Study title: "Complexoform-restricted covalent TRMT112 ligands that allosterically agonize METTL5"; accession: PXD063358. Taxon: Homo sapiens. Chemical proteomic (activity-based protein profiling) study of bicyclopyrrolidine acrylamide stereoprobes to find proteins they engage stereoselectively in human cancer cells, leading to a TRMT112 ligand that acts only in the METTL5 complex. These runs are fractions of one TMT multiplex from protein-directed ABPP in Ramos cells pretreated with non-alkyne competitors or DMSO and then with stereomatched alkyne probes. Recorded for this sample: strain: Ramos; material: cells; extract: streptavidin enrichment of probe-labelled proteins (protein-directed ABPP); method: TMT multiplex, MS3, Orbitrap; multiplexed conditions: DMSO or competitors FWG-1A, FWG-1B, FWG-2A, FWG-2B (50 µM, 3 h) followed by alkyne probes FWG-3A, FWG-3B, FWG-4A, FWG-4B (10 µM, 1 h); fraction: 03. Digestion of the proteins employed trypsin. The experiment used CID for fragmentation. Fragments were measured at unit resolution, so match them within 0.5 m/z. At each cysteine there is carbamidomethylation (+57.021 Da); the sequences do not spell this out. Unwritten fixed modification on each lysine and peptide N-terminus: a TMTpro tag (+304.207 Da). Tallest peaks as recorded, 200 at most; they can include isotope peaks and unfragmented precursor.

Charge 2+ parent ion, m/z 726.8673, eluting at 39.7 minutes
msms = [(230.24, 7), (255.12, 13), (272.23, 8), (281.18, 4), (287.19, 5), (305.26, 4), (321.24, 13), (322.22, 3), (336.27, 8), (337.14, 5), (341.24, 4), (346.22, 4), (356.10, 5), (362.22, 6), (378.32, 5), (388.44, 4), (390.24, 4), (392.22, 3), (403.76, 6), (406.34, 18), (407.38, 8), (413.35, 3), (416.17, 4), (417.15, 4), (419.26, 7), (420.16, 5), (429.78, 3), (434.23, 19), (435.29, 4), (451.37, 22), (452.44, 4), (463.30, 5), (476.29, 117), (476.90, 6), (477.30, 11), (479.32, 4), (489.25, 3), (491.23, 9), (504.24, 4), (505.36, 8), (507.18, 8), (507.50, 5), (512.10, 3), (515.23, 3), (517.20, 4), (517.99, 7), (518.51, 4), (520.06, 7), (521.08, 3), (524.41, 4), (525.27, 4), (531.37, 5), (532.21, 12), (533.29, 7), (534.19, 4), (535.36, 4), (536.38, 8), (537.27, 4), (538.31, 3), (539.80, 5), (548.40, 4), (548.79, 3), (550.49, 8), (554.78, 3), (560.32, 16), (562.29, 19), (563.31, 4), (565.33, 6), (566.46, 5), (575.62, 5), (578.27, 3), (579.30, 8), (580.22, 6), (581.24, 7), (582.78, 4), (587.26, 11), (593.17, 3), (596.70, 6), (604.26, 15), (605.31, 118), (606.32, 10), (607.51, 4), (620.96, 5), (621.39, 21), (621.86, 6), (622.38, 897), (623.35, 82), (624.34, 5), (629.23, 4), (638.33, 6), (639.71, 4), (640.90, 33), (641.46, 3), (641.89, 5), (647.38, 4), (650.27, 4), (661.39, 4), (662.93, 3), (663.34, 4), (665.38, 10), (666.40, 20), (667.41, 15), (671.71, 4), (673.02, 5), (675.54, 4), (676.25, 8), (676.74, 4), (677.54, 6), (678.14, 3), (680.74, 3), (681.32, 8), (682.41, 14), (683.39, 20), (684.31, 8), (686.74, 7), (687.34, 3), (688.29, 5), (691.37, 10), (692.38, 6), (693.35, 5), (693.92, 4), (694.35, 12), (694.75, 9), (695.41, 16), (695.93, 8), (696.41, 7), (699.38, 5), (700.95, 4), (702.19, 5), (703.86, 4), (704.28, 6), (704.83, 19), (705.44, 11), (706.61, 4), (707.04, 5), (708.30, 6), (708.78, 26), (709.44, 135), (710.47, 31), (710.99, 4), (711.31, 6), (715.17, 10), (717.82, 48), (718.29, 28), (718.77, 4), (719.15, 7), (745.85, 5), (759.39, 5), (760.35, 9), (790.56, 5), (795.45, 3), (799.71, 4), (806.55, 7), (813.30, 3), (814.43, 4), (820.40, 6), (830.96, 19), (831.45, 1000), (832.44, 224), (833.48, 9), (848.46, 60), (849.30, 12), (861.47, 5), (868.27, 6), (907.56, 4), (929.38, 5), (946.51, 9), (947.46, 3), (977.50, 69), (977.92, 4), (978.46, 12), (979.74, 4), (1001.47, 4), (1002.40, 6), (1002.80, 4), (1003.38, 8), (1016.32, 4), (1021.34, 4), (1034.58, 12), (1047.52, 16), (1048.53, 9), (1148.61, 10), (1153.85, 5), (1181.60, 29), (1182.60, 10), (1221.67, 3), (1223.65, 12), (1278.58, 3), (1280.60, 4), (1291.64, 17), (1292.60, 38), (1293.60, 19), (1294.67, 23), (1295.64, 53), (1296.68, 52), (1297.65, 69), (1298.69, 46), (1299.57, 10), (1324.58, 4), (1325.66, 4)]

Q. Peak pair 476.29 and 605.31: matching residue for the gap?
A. They sit 129.02 apart, and that matches glutamate (E) (residue mass 129.04).

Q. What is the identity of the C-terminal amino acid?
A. Arginine (R).

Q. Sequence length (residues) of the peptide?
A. 10 residues long.

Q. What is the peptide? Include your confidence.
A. TTDPEEGFPR
Assignment confidence: 99%
Other contenders: -

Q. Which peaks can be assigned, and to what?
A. y4 = 476.29, y5 = 605.31, y5 iso1 = 606.32, b3 = 622.38, b3 iso1 = 623.35, precursor-H2O++ = 717.82, y7 = 831.45, y7 iso1 = 832.44, b5 = 848.46, b5 iso1 = 849.30, b6 = 977.50, b8 = 1181.60, b8 iso1 = 1182.60